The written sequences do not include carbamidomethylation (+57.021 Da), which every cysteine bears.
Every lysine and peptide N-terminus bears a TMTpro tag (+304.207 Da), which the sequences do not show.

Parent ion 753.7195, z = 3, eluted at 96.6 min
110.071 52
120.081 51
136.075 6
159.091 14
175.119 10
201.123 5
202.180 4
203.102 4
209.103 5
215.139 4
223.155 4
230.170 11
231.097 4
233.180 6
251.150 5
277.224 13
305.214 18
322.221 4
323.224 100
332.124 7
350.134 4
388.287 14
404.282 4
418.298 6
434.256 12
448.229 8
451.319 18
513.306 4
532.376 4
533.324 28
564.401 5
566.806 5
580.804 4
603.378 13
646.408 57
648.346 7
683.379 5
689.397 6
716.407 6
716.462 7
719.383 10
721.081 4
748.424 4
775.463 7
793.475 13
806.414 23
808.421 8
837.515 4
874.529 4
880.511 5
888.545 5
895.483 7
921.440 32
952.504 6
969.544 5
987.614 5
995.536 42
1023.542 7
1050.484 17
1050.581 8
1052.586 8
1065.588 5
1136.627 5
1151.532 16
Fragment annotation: y1 +R 175.119; y3 +SW 448.229; y5 +TV 648.346; y6 +A 719.383; y7 +S 806.414; y8 +N[Deamidated] 921.440; y9 +E 1050.484; y10 +T 1151.532; b1 +E 434.256; b2 +V 533.324; b3 +I 646.408; b4 +F 793.475; b5 +S 880.511; b6 +D 995.536; b4-H2O 775.463; internal TV 201.123; internal TE-CO 203.102; internal IT 215.139; internal TE 231.097; internal FSD-H2O 332.124; internal FSD 350.134; immonium F 120.081; immonium W 159.091; tag ion 305.214
Suggested sequence: EVIFSDITEN[Deamidated]SATVSWR
ID confidence: almost certain
Formula: C94[13C]7H156N22[15N]2O34 | Calculated monoisotopic mass: 2258.1391 Da | Explained intensity: 50% | Backbone bonds with an ion: 14 of 16 | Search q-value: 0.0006 | Species: Homo sapiens | Measured neutral mass: 2258.137 Da | Stretches of unproven order: T13-V14, S15-W16

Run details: The sample was taken from Homo sapiens. The peptides come from proteins digested with trypsin. Note that the data were acquired on Orbitrap Exploris 480 with HCD fragmentation.